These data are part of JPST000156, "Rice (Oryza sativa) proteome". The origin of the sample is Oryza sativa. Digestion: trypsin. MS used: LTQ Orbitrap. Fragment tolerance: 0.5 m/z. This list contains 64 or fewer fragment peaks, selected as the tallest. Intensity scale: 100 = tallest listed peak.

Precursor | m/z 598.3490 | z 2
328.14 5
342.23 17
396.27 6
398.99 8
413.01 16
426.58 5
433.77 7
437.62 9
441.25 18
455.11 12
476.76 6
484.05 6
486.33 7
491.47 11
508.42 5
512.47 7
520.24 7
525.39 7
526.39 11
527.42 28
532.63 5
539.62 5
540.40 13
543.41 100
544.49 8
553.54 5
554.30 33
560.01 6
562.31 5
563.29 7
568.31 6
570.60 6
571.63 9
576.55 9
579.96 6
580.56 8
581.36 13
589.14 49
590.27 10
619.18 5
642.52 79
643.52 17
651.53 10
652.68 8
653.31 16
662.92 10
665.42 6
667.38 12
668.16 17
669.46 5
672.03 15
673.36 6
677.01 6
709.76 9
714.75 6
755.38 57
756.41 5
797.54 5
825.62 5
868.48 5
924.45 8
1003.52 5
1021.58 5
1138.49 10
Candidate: VDLLIVGSHSR
Posterior probability: 99%
Alternative assignments: nothing close
Error: +9.5 ppm
Bonds covered: 8 of 10
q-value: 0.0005
Protein match: ER6 protein (Os01g0511100, Q7F6U8)
Measured neutral mass: 1194.683 Da
Order not fixed by the main ion series: V1-D2, H9-S10
Peak identities: y4 486.33, y5 543.41, y6 642.52, y7 755.38, y8 868.48, y9^2 491.47, b3 328.14, b4 441.25, b5 554.30, b6 653.31, b8 797.54, b10 1021.58, b10-18 1003.52, a5 or y5-17 526.39, precursor-18^2 589.14, y5 M+1 544.49, y6 M+1 643.52, y7 M+1 756.41